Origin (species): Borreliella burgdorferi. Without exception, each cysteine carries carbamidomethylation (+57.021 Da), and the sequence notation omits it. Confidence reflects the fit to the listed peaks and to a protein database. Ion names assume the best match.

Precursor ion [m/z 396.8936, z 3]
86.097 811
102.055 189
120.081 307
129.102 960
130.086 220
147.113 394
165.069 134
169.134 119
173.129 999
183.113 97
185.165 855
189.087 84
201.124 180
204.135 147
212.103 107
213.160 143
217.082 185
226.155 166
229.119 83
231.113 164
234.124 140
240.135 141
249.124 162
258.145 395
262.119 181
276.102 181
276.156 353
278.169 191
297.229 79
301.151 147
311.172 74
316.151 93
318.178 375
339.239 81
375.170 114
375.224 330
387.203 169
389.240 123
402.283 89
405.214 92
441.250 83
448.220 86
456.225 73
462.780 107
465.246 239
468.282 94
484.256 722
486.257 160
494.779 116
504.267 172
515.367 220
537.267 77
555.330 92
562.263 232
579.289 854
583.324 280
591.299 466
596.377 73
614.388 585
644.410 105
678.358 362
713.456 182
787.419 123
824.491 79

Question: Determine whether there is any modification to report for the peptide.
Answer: Yes (oxidation on M3).

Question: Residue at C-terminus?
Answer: The residue is lysine (K).

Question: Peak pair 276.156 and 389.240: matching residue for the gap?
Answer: Peak-to-peak difference 113.084; matches leucine or isoleucine (L/I), residue mass 113.084.

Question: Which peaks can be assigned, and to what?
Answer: 147.113: y1; 276.156: y2; 389.240: y3; 614.388: y5; 713.456: y6; 494.779: y8++; 201.124: b2; 129.102: y1-H2O; 130.086: y1-NH3; 258.145: y2-H2O; 596.377: y5-H2O; 824.491: y7-NH3; 462.780: y8-CH4SO++; 183.113: b2-H2O; 173.129: a2; 339.239: int(PKL); 375.170: int(M[Oxidation]QV); 468.282: int(PKLE); 86.097: immonium L/I; 102.055: immonium E

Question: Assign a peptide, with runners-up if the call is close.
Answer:
* SIM[Oxidation]QVPKLEK: secure, 99%